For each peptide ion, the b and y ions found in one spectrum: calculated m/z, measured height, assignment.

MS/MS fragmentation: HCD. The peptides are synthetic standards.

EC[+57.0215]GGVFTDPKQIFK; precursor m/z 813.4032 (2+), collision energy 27
147.113	10	y1
290.081	15	b2
294.181	25	y2
347.102	4	b3
404.123	11	b4
407.265	7	y3
503.192	22	b5
535.324	6	y4
562.311	10	y9^2
611.845	4	y10^2
640.356	2	y11^2
650.260	6	b6
663.419	2	y5
668.867	18	y12^2
740.350	1	b13^2
748.882	17	y13^2
751.308	2	b7
760.472	100	y6
866.335	16	b8
875.499	18	y7
976.546	34	y8
1123.615	70	y9
1219.541	4	b11
1222.683	8	y10
1279.704	7	y11
1332.625	10	b12
1336.726	27	y12
1479.694	4	b13

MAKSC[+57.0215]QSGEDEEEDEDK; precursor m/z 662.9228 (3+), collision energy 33
147.113	18	y1
203.085	27	b2
262.140	38	y2
318.130	3	y5^2
331.180	7	b3
353.654	11	b6^2
391.182	26	y3
397.170	7	b7^2
418.212	11	b4
490.202	10	b9^2
506.209	43	y4
547.716	15	b10^2
578.242	16	b5
635.252	66	y5
641.234	4	y11^2
705.263	5	y12^2
706.301	22	b6
764.294	80	y6
793.333	15	b7
850.355	18	b8
892.842	31	y15^2
893.337	81	y7
928.360	54	y16^2
979.397	11	b9
1008.364	100	y8
1094.424	9	b10
1137.407	24	y9
1194.428	40	y10
1281.460	28	y11

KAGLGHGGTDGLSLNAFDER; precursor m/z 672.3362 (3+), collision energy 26
175.119	23	y1
304.162	50	y2
390.212	9	b9^2
432.714	6	y7^2
447.725	40	b10^2
476.230	26	y8^2
476.236	26	b11^2
532.772	51	y9^2
532.778	51	b12^2
566.257	30	y4
576.294	73	b13^2
632.836	30	b14^2
637.294	50	y5
689.857	28	b15^2
725.376	30	b16^2
751.337	100	y6
856.424	10	b18^2
864.421	31	y7
894.443	22	b10
908.435	11	y18^2
943.953	30	y19^2
951.453	96	y8
951.464	96	b11
1064.537	12	y9
1064.548	12	b12
1121.559	23	y10

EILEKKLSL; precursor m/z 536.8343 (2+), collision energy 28
132.102	11	y1
219.134	36	y2
243.134	68	b2
332.218	4	y3
356.218	7	b3
371.229	4	b6^2
415.771	73	y7^2
460.313	18	y4
471.287	31	b8^2
472.313	24	y8^2
485.261	6	b4
588.408	38	y5
717.451	46	y6
741.451	8	b6
830.535	100	y7
854.535	14	b7
941.567	6	b8

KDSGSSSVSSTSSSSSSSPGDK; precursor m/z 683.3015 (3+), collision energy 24
147.113	5	y1
416.214	49	y4
418.193	18	b9^2
469.707	8	y10^2
512.233	12	b11^2
513.223	9	y11^2
555.749	13	b12^2
563.747	11	y12^2
590.278	47	y6
599.265	11	b13^2
607.263	11	y13^2
649.279	11	b7
650.779	9	y14^2
677.310	68	y7
748.347	26	b8
764.342	100	y8
835.379	20	b9
851.374	81	y9
922.411	18	b10
938.406	69	y10
1023.459	16	b11
1025.438	42	y11
1110.491	15	b12
1126.486	13	y12
1197.523	8	b13
1213.518	8	y13
1300.550	7	y14

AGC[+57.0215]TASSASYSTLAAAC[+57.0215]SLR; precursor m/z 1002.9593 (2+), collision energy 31
129.066	5	b2
175.119	16	y1
288.203	6	y2
289.096	29	b3
375.235	16	y3
390.144	13	b4
461.181	18	b5
535.266	30	y4
548.213	8	b6
606.303	47	y5
635.245	5	b7
677.340	53	y6
706.282	6	b8
748.377	72	y7
793.315	4	b9
861.461	35	y8
962.509	37	y9
1049.541	88	y10
1212.604	54	y11
1299.636	100	y12
1370.673	58	y13
1457.705	55	y14
1544.737	69	y15
1615.774	23	y16
1716.822	6	y17

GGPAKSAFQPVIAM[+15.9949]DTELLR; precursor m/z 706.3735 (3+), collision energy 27
175.119	11	y1
212.103	3	b3
283.140	7	b4
288.203	6	y2
358.690	4	b8^2
401.287	6	y3
411.235	6	b5
422.719	36	b9^2
447.223	6	y7^2
471.246	46	b10^2
482.742	15	y8^2
498.267	6	b6
520.780	25	b11^2
530.330	5	y4
539.284	16	y9^2
569.304	8	b7
577.322	8	b12^2
612.840	3	b13^2
631.377	14	y5
637.345	62	y11^2
686.358	2	b14^2
716.373	24	b8
746.404	21	y6
794.395	1	b16^2
844.431	100	b9
893.440	33	y7
964.477	72	y8
1040.552	22	b11
1077.561	67	y9
1153.636	6	b12
1176.629	5	y10
1224.674	2	b13
1273.682	19	y11

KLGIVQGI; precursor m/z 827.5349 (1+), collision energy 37
132.102	27	y1
242.186	45	b2
299.208	85	b3
317.182	38	y3
412.292	100	b4
416.250	19	y4
511.360	82	b5
639.419	21	b6

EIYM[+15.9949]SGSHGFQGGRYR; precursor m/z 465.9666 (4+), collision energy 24
175.119	1	y1
243.134	4	b2
359.849	3	y9^3
407.867	11	y11^3
436.878	57	y12^3
470.741	8	y8^2
485.890	48	y13^3
539.271	4	y9^2
540.244	100	y14^3
577.939	2	y15^3
582.786	3	y10^2
611.297	5	y11^2
654.813	18	y12^2
728.331	3	y13^2